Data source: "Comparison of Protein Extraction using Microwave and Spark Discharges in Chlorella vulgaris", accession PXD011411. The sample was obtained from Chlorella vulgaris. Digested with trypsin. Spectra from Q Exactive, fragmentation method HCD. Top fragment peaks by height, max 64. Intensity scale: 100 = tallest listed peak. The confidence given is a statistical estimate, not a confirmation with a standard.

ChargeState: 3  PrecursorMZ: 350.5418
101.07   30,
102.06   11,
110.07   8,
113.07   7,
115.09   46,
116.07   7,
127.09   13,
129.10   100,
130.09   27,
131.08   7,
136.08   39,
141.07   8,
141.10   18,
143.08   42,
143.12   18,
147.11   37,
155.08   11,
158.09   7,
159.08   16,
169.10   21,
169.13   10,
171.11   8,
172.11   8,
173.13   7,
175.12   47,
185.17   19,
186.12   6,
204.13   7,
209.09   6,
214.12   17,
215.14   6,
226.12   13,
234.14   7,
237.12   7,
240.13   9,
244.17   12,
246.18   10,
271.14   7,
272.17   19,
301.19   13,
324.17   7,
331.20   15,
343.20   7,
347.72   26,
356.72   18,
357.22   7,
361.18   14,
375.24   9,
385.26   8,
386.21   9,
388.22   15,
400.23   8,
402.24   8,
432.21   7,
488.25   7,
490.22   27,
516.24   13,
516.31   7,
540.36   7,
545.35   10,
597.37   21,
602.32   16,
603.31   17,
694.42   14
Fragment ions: none
Plausible peptides: unknown
Observed mass: 1048.604 Da